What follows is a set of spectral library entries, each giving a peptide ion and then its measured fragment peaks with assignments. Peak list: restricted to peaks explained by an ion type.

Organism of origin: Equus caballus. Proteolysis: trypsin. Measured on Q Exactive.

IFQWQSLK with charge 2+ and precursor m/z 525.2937
101.071 [21%] [immonium Q]
120.081 [100%] [immonium F]
129.102 [14%] [y1-H2O]
130.086 [8%] [y1-NH3]
147.113 [16%] [y1]
159.092 [9%] [immonium W]
173.129 [3%] [int. SL-CO]
198.087 [5%] [int. QS-H2O]
201.123 [2%] [int. SL]
216.098 [4%] [int. QS]
233.165 [37%] [a2]
260.197 [6%] [y2]
261.160 [5%] [b2]
276.135 [14%] [int. FQ]
287.151 [6%] [int. QW-CO]
311.170 [2%] [int. QSL-H2O]
315.145 [14%] [int. QW]
329.182 [3%] [int. QSL]
329.219 [2%] [y3-H2O]
347.229 [19%] [y3]
384.167 [4%] [int. WQS-H2O]
386.210 [2%] [y6-H2O++]
389.219 [2%] [b3]
402.178 [4%] [int. WQS]
443.204 [3%] [int. QWQ]
457.277 [5%] [y4-H2O]
458.260 [9%] [y4-NH3]
462.213 [2%] [int. FQW]
475.288 [8%] [y4]
530.236 [2%] [int. QWQS]
590.273 [1%] [int. FQWQ]
661.367 [17%] [y5]
771.416 [5%] [y6-H2O]
772.401 [10%] [y6-NH3]
789.426 [8%] [y6]
936.493 [7%] [y7]
Estimated probability: 0.99